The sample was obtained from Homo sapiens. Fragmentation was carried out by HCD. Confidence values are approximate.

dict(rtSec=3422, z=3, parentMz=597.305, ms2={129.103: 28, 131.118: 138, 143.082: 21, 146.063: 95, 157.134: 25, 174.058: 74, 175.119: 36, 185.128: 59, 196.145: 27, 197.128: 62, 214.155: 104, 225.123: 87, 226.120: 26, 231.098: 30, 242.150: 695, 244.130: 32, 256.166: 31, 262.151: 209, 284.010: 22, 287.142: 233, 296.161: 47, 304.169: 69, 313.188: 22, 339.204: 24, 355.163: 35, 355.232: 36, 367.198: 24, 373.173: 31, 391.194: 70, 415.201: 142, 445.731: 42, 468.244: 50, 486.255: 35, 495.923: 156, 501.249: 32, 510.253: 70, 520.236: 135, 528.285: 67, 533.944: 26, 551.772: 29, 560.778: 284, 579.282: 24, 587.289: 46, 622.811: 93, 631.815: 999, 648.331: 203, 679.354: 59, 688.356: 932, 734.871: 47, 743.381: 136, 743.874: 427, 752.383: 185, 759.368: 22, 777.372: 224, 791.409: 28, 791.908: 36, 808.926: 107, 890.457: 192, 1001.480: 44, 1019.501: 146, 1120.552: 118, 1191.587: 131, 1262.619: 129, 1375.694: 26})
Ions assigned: 175.119 [y1 +R], 262.151 [y2 +S], 391.194 [y3 +E], 520.236 [y4 +E], 648.331 [y5 +K], 777.372 [y6 +E], 890.457 [y7 +L], 445.731 [y7(2+)], 1019.501 [y8 +E], 510.253 [y8(2+)], 1120.552 [y9 +T], 560.778 [y9(2+)], 1191.587 [y10 +A], 1262.619 [y11 +A], 631.815 [y11(2+)], 1375.694 [y12 +I], 688.356 [y12(2+)], 752.383 [y13(2+) +Q], 808.926 [y14(2+) +L], 174.058 [b1 +(ac)-M], 287.142 [b2 +L], 415.201 [b3 +Q], 528.285 [b4 +I], 759.368 [y6-18], 1001.480 [y8-18], 501.249 [y8-18(2+)], 551.772 [y9-18(2+)], 587.289 [y10-18(2+)], 622.811 [y11-18(2+)], 679.354 [y12-18(2+)], 743.381 [y13-18(2+)], 743.874 [y13-17(2+)], 146.063 [a1], 143.082 [int(AA)], 157.134 [int(IA-28)], 185.128 [int(IA)], 214.155 [int(LQ-28)], 226.120 [int(AAT-18)], 231.098 [int(TE)], 242.150 [int(LQ)], 244.130 [int(AAT)], 256.166 [int(IAA)], 313.188 [int(QIA)], 355.232 [int(LQI)], 373.173 [int(AATE)]
Peptide call: (ac)-MLQIAATELEKEESR
Estimated confidence: 99%
Monoisotopic mass: 1788.8928 Da
Share of listed intensity explained: 88%
Bond coverage: 14 of 14
Source protein: Troponin I, fast skeletal muscle (TNNI2, P48788)
Location: 22-36
Protein's organism: Homo sapiens
Observed mass: 1788.893 Da
Residues whose order the peaks leave open: none